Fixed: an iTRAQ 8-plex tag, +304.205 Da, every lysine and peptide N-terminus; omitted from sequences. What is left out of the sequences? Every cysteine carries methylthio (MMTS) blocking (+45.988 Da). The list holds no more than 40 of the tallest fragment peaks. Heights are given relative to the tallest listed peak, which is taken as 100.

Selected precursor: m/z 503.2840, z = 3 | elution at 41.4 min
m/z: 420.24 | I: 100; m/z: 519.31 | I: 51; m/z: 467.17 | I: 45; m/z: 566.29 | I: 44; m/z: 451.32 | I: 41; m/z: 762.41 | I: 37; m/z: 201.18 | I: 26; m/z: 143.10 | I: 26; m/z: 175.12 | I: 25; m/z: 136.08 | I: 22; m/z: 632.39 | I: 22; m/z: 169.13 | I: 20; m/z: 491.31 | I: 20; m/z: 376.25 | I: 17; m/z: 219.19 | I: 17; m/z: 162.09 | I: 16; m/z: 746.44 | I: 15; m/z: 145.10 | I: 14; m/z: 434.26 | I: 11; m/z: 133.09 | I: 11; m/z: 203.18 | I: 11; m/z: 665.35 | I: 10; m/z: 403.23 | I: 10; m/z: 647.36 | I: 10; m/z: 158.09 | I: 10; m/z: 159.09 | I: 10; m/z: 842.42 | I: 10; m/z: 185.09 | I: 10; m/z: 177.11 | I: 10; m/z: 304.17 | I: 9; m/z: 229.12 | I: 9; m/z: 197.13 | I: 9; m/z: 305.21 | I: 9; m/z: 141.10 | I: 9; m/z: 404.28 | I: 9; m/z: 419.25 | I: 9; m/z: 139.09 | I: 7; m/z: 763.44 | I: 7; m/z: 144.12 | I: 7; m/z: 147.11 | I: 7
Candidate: DVLNPVYVER
ID confidence: confident, 99%
Elemental formula: C61[13C]7H110N17[15N]O20
Theoretical neutral mass: 1506.8349 Da
Error: -3.1 ppm
Backbone bonds with an ion: 7 of 9
Species: Homo sapiens
Order not shown by the fragments: P5-V6, V8-E9
Peak identities: 420.24 -> b(1); 519.31 -> b(2); 566.29 -> y(4); 762.41 -> y(6); 175.12 -> y(1); 136.08 -> Y immonium; 632.39 -> b(3); 491.31 -> a(2); 746.44 -> b(4); 403.23 -> y(3); 647.36 -> y(5)-H2O; 305.21 -> whole tag

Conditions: The biological source of the sample is Homo sapiens. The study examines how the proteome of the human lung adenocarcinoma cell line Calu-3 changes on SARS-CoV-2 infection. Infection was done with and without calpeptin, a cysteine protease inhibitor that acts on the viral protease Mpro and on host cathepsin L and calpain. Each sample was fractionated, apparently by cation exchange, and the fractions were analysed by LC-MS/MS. Conditions of this sample: strain: Calu-3; material: cells. Protein cleavage by trypsin. Tandem mass spectra were obtained on TripleTOF 5600.